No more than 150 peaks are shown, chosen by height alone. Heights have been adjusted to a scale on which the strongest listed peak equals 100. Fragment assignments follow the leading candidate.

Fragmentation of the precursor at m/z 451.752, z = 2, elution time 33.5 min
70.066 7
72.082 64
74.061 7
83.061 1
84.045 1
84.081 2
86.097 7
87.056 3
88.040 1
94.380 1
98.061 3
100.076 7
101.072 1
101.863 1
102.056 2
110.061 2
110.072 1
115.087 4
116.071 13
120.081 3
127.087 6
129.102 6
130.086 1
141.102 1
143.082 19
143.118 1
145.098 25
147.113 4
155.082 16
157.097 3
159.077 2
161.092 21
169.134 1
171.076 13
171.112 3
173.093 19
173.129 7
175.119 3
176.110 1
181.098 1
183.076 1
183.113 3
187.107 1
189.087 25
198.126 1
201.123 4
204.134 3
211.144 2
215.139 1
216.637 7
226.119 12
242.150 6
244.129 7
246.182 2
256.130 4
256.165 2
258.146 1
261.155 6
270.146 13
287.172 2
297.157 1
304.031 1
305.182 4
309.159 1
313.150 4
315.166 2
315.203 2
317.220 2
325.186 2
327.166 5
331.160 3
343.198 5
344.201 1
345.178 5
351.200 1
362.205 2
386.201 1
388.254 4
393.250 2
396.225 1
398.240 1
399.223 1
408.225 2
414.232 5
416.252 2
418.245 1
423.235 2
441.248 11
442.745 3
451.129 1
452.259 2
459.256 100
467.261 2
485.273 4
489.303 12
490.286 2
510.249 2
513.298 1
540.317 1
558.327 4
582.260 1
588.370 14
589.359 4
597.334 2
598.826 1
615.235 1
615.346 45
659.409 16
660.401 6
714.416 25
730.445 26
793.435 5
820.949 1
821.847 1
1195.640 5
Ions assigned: 147.11 [y1 +K], 204.13 [y2 +G], 305.18 [y3 +T], 362.21 [y4 +G], 459.26 [y5 +P], 558.33 [y6 +V], 615.35 [y7 +G], 714.42 [y8 +V], 189.09 [b2 +ST], 345.18 [b4 +VG], 129.10 [y1-H2O], 130.09 [y1-NH3], 187.11 [y2-NH3], 287.17 [y3-H2O], 441.25 [y5-H2O], 540.32 [y6-H2O], 597.33 [y7-H2O], 171.08 [b2-H2O], 270.15 [b3-H2O], 327.17 [b4-H2O], 161.09 [a2], 442.75 [precursor-H2O++], 127.09 [int. PG-CO], 155.08 [int. PG], 157.10 [int. VG], 159.08 [int. GT], 173.13 [int. TV-CO], 183.11 [int. TV-H2O], 201.12 [int. TV], 256.13 [int. PGT], 256.17 [int. VGV], 258.15 [int. TVG], 313.15 [int. PGTG], 70.07 [imm P], 72.08 [imm V], 74.06 [imm T], 84.08 [imm K-NH3]
Peptide: STVGVPGTGK
Match confidence: confident
Modified residues: none
Molecular formula: C38H67N11O14
Intensity explained: 57%
Backbone bonds with an ion: 8 of 9
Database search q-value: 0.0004
From protein: Up-regulator of cell proliferation (URGCP, Q8TCY9)
Protein positions: 696-705
Precursor neutral mass: 901.489 Da
Residues whose order the peaks leave open: S1-T2
Probable co-eluting peptide: ATAAVTAAVK/2 at m/z 451.77, with 173.09 [b2], 244.13 [b3], 246.18 [y2], 315.17 [b4], 317.22 [y3], 388.25 [y4], 414.23 [b5], 489.30 [y5], 588.37 [y6], 659.41 [y7], 730.45 [y8]

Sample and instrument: The material is from Homo sapiens. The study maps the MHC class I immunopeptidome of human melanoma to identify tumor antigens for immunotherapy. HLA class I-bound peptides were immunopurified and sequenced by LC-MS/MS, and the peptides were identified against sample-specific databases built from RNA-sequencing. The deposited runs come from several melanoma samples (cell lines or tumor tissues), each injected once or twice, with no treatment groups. Experimental condition: extract: MHC class I immunoprecipitated peptides. Was there a digestion step? No, the peptides were measured without protease treatment. Recorded on orbitrap.